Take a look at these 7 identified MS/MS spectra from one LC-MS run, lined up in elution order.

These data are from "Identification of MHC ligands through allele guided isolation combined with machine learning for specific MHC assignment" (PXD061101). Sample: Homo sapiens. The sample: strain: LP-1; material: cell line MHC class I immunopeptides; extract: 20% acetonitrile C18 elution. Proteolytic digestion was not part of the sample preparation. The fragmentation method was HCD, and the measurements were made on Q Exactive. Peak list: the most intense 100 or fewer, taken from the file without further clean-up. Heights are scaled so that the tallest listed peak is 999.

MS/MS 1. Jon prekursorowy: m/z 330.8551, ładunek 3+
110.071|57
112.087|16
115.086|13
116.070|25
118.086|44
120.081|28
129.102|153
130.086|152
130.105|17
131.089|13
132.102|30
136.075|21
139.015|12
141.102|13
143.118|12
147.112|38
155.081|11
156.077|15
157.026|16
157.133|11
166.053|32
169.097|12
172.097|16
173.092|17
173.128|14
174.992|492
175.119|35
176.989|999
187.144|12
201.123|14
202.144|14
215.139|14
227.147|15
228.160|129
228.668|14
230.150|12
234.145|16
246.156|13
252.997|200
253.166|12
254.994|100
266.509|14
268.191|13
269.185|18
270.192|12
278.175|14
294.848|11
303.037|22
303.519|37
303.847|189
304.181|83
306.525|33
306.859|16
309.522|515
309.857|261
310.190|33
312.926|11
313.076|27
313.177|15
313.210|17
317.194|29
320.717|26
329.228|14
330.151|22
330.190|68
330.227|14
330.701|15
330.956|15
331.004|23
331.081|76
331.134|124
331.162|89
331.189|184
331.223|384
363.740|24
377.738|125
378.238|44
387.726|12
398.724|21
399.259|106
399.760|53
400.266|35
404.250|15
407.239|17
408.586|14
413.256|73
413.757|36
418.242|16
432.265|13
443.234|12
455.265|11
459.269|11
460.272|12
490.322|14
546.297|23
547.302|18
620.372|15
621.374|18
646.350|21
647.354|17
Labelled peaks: 166.053 y(1), 270.192 b(2), 320.717 b(5)^2+, 377.738 b(6)^2+, 413.256 b(7)^2+, 173.092 y(2)-CH4SO, 443.234 y(4)-CH4SO, 253.166 b(2)-NH3, 404.250 b(7)-H2O^2+, 309.522 parent-CH4SO^3+, 112.087 Imm-R-NH3, 309.857 parent-CH4SO^3+ 13C, 310.190 parent-CH4SO^3+ 13C2, 378.238 b(6)^2+ 13C, 413.757 b(7)^2+ 13C
Interpretation: IRTIRNAM[+15.9949]
Estimated confidence: probable

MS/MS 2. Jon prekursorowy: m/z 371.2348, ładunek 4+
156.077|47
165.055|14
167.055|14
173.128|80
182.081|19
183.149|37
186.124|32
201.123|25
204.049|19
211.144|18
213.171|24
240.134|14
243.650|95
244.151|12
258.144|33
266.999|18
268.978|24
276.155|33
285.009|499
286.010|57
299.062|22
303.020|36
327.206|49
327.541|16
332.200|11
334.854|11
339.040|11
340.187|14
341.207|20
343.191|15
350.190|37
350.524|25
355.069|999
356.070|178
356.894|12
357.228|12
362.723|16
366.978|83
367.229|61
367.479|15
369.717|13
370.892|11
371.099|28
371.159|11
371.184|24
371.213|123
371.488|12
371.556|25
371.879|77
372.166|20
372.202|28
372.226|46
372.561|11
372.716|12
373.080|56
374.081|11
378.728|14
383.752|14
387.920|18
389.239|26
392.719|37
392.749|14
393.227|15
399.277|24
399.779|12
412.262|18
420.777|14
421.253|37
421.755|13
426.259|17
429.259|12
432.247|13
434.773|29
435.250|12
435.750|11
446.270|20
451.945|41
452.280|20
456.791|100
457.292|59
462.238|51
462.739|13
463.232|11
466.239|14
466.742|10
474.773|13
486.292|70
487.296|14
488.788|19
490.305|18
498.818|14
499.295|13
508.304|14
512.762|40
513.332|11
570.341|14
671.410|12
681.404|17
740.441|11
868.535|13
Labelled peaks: 276.155 y(2), 389.239 y(3), 486.292 y(4), 243.650 y(4)^2+, 671.410 y(6), 392.749 y(7)^2+, 451.945 y(12)^3+, 868.535 b(8), 434.773 b(8)^2+, 498.818 b(9)^2+, 258.144 y(2)-H2O, 327.206 y(6)-H2O^2+, 681.404 b(6)-NH3, 341.207 b(6)-NH3^2+, 426.259 b(8)-NH3^2+, 490.305 b(9)-NH3^2+, 366.978 parent-NH3^4+, 244.151 y(4)^2+ 13C, 367.229 parent-NH3^4+ 13C, 367.479 parent-NH3^4+ 13C2, 452.280 y(12)^3+ 13C, 487.296 y(4) 13C
Interpretation: KLRGKDIGKPIEK
Estimated confidence: confident
Protein match: Endothelial differentiation-related factor 1 (EDF1, O60869)

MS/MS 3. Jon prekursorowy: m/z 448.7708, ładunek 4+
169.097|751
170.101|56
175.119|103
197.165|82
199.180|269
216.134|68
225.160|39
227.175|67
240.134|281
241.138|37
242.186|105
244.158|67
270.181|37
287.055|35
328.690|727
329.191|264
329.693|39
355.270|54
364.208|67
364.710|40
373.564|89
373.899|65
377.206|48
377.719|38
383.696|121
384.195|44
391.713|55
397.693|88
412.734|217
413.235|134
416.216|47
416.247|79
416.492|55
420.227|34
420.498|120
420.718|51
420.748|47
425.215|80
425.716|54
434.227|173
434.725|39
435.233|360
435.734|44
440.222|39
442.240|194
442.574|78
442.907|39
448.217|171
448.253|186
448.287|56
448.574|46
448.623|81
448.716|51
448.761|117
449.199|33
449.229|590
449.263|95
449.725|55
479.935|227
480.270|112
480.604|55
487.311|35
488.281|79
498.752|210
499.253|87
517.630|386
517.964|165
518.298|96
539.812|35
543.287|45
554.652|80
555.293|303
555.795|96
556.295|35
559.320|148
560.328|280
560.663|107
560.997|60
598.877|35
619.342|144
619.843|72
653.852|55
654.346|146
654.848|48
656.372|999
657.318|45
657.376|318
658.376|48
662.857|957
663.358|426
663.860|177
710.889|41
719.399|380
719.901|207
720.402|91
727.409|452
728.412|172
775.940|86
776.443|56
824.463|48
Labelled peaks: 175.119 y(1), 487.311 y(4), 244.158 y(4)^2+, 377.206 y(6)^2+, 434.227 y(7)^2+, 498.752 y(8)^2+, 555.293 y(9)^2+, 619.342 y(10)^2+, 662.857 y(11)^2+, 442.240 y(11)^3+, 719.399 y(12)^2+, 479.935 y(12)^3+, 775.940 y(13)^2+, 517.630 y(13)^3+, 560.328 y(14)^3+, 420.498 y(14)^4+, 242.186 b(2), 355.270 b(3), 653.852 y(11)-H2O^2+, 654.346 y(11)-NH3^2+, 710.889 y(12)-NH3^2+, 225.160 b(2)-NH3, 420.748 y(14)^4+ 13C, 434.725 y(7)^2+ 13C, 442.574 y(11)^3+ 13C, 442.907 y(11)^3+ 13C2, 480.270 y(12)^3+ 13C, 480.604 y(12)^3+ 13C2, 499.253 y(8)^2+ 13C, 517.964 y(13)^3+ 13C, 518.298 y(13)^3+ 13C2, 555.795 y(9)^2+ 13C, 556.295 y(9)^2+ 13C2, 560.663 y(14)^3+ 13C, 560.997 y(14)^3+ 13C2, 619.843 y(10)^2+ 13C, 654.848 y(11)-NH3^2+ 13C, 663.358 y(11)^2+ 13C, 663.860 y(11)^2+ 13C2, 719.901 y(12)^2+ 13C, 720.402 y(12)^2+ 13C2, 776.443 y(13)^2+ 13C
Interpretation: IKIISKIENHEGVRR
Estimated confidence: confident
Protein match: Pyruvate kinase PKM (PKM, P14618)

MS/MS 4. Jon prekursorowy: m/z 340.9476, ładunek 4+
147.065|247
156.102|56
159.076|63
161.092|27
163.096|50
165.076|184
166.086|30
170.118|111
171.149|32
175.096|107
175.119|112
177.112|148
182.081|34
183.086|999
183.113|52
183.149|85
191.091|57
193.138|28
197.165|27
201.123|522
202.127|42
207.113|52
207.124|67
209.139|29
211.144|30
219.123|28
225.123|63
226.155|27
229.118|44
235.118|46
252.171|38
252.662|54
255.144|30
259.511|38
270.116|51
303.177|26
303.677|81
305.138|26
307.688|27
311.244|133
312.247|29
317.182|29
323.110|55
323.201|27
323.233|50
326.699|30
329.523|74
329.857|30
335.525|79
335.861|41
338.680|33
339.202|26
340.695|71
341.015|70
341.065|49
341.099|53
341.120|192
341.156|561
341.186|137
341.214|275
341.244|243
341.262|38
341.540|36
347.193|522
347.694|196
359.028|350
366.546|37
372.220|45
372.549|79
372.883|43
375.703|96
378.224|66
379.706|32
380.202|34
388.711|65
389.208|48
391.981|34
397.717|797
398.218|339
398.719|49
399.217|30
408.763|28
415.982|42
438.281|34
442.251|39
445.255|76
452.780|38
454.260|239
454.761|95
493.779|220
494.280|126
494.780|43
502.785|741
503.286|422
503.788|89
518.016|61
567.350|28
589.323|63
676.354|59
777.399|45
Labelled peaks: 175.119 y(1), 303.177 y(2), 303.677 y(4)^2+, 347.193 y(5)^2+, 397.717 y(6)^2+, 502.785 y(8)^2+, 335.525 y(8)^3+, 229.118 b(2), 567.350 b(5), 442.251 y(3)-NH3, 589.323 y(4)-NH3, 676.354 y(5)-NH3, 338.680 y(5)-NH3^2+, 777.399 y(6)-NH3, 388.711 y(6)-H2O^2+, 389.208 y(6)-NH3^2+, 445.255 y(7)-H2O^2+, 493.779 y(8)-H2O^2+, 339.202 b(3)-H2O, 219.123 b(4)-NH3^2+, 201.123 a(2), 454.260 parent^3+, 183.149 internal PL-CO, 211.144 internal PL, 226.155 internal KP, 202.127 a(2) 13C, 335.861 y(8)^3+ 13C, 347.694 y(5)^2+ 13C, 398.218 y(6)^2+ 13C, 398.719 y(6)^2+ 13C2, 399.217 y(6)^2+ 13C3, 494.280 y(8)-H2O^2+ 13C, 494.780 y(8)-H2O^2+ 13C2, 503.286 y(8)^2+ 13C, 503.788 y(8)^2+ 13C2
Interpretation: DIKPLTSFRQR
Estimated confidence: confident
Protein match: Delta(14)-sterol reductase LBR (LBR, Q14739)

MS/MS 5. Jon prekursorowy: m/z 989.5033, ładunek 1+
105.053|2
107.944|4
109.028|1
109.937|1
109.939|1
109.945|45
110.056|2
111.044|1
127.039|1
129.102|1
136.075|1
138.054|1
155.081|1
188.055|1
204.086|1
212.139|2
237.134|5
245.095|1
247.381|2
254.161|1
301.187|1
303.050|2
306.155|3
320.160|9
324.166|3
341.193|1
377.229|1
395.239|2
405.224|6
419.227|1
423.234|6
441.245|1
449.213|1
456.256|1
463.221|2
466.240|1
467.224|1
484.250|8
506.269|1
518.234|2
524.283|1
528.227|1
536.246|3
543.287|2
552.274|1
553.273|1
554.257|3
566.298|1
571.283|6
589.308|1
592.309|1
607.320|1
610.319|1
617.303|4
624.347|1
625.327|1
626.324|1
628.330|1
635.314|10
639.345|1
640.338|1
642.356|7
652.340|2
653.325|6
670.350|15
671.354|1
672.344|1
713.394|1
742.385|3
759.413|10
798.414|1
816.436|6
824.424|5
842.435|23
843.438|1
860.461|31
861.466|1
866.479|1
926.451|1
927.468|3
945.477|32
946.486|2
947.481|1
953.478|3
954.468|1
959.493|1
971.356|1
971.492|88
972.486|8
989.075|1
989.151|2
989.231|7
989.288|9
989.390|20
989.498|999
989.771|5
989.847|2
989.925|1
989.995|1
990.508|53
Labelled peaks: 320.160 y(3), 419.227 y(4), 759.413 y(7), 860.461 y(8), 484.250 b(4), 571.283 b(5), 670.350 b(6), 824.424 b(8), 742.385 y(7)-NH3, 466.240 b(4)-H2O, 467.224 b(4)-NH3, 553.273 b(5)-H2O, 554.257 b(5)-NH3, 652.340 b(6)-H2O, 653.325 b(6)-NH3, 456.256 a(4), 543.287 a(5), 642.356 a(6), 971.492 parent-H2O, 989.498 parent, 155.081 internal PG, 254.161 internal PR, 341.193 internal PRS, 671.354 b(6) 13C, 861.466 y(8) 13C
Interpretation: ETPRSVPGF
Estimated confidence: confident
Protein match: DNA-directed RNA polymerase I subunit RPA1 (POLR1A, O95602)

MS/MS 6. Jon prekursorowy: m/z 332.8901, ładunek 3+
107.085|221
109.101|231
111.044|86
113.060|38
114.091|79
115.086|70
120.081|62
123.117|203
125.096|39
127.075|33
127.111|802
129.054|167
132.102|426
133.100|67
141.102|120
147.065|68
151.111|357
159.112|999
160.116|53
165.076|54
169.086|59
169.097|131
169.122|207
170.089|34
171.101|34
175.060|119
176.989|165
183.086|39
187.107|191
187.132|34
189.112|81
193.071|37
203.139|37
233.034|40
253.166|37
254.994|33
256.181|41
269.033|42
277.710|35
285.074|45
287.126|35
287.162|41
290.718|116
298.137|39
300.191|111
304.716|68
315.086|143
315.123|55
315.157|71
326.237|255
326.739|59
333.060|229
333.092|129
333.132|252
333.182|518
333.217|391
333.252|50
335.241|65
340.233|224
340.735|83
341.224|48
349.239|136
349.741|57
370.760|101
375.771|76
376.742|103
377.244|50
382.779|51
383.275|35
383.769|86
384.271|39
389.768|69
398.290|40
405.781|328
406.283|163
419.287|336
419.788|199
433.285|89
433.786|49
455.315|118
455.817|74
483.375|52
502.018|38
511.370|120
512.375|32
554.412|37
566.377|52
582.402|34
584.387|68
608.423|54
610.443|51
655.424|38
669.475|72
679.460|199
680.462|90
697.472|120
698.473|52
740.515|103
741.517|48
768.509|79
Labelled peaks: 132.102 y(1), 203.139 y(2), 405.781 y(7)^2+, 455.315 y(8)^2+, 187.107 b(2), 300.191 b(3), 584.387 b(5), 697.472 b(6), 349.239 b(6)^2+, 433.285 b(8)^2+, 114.091 y(1)-H2O, 169.097 b(2)-H2O, 566.377 b(5)-H2O, 679.460 b(6)-H2O, 340.233 b(6)-H2O^2+, 159.112 a(2), 669.475 a(6), 398.290 internal IRK, 511.370 internal IRKI, 160.116 a(2) 13C, 340.735 b(6)-H2O^2+ 13C, 349.741 b(6)^2+ 13C, 406.283 y(7)^2+ 13C, 433.786 b(8)^2+ 13C, 455.817 y(8)^2+ 13C, 512.375 internal IRKI 13C, 680.462 b(6)-H2O 13C, 698.473 b(6) 13C
Interpretation: SVIRKIPAL
Estimated confidence: probable
Protein match: Ceramide transfer protein (CERT1, Q9Y5P4)

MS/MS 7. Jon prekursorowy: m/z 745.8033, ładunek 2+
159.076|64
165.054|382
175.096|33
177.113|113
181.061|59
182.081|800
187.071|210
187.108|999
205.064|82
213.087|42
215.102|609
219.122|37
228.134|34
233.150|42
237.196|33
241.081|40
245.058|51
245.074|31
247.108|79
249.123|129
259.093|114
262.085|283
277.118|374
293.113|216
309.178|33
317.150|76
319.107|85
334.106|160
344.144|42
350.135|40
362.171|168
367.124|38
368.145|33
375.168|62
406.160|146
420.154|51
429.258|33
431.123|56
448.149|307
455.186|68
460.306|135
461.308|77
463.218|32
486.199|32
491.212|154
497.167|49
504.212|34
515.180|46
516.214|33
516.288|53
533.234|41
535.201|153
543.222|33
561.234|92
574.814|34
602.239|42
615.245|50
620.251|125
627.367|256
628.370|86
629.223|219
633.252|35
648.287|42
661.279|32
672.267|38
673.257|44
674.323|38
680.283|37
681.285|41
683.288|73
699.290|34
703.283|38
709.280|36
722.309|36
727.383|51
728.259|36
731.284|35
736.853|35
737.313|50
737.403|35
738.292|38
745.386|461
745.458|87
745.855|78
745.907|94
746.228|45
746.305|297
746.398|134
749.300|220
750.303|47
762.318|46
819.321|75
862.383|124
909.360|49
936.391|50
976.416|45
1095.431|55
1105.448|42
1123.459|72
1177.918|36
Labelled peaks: 182.081 y(1), 368.145 y(3), 515.180 y(4), 629.223 y(5), 215.102 b(2), 362.171 b(3), 491.212 b(4), 620.251 b(5), 749.300 b(6), 862.383 b(7), 976.416 b(8), 1123.459 b(9), 293.113 y(2)-H2O, 350.135 y(3)-H2O, 497.167 y(4)-H2O, 936.391 y(8)-CH4SO, 602.239 b(5)-H2O, 731.284 b(6)-H2O, 1105.448 b(9)-H2O, 187.108 a(2), 463.218 a(4), 159.076 internal GE-CO, 187.071 internal GE, 205.064 internal M[+15.9949]G, 228.134 internal IN, 241.081 internal EE-H2O, 249.123 internal FE-CO, 259.093 internal EE, 262.085 internal NM[+15.9949], 277.118 internal FE, 319.107 internal NM[+15.9949]G, 334.106 internal M[+15.9949]GE, 375.168 internal INM[+15.9949], 406.160 internal FEE, 448.149 internal NM[+15.9949]GE, 504.212 internal EINM[+15.9949], 535.201 internal FEEE, 750.303 b(6) 13C
Interpretation: DVFEEEINM[+15.9949]GEY
Estimated confidence: confident
Protein match: DENN domain-containing protein 1A (DENND1A, Q8TEH3)